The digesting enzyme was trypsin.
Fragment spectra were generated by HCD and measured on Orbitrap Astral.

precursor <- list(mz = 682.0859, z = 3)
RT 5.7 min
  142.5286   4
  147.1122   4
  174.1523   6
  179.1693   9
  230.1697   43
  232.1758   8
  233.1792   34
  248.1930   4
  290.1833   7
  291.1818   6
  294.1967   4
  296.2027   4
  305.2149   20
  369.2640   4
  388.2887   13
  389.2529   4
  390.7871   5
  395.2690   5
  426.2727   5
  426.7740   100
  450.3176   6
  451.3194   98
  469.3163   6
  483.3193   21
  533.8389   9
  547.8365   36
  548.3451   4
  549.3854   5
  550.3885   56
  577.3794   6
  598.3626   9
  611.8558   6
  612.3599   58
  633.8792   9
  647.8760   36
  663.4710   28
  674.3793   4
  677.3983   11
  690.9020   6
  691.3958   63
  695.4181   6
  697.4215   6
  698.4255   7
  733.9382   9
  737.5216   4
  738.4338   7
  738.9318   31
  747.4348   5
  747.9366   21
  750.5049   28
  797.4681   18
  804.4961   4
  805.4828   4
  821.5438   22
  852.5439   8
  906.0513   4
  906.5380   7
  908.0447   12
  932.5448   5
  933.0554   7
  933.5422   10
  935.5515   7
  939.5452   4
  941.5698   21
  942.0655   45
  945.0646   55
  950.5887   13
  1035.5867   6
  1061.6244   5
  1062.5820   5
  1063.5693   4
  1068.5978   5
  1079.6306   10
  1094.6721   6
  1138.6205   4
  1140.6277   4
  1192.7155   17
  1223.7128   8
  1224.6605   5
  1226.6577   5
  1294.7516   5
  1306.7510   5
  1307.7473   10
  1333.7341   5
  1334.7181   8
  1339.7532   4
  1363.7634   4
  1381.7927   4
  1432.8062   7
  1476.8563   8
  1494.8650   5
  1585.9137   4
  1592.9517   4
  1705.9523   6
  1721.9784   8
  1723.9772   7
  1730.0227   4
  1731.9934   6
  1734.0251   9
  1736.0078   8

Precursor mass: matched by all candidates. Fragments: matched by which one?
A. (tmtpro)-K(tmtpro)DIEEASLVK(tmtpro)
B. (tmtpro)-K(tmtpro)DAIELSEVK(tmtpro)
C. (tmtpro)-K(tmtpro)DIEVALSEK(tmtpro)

Choose A, (tmtpro)-K(tmtpro)DIEEASLVK(tmtpro).

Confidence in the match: confident
Assignments:
451.3194,y_1+
550.3885,y_2+
663.4710,y_3+
750.5049,y_4+
821.5438,y_5+
950.5887,y_6+
1079.6306,y_7+
1192.7155,y_8+
1307.7473,y_9+
737.5216,b_1+
369.2640,b_1++
852.5439,b_2+
426.7740,b_2++
483.3193,b_3++
1094.6721,b_4+
547.8365,b_4++
1223.7128,b_5+
612.3599,b_5++
1294.7516,b_6+
647.8760,b_6++
1381.7927,b_7+
691.3958,b_7++
1494.8650,b_8+
747.9366,b_8++
797.4681,b_9++
933.5422,y_6-NH3+
1061.6244,y_7-H2O+
1363.7634,b_7-H2O+
1476.8563,b_8-H2O+
738.9318,b_8-H2O++
305.2149,tag ion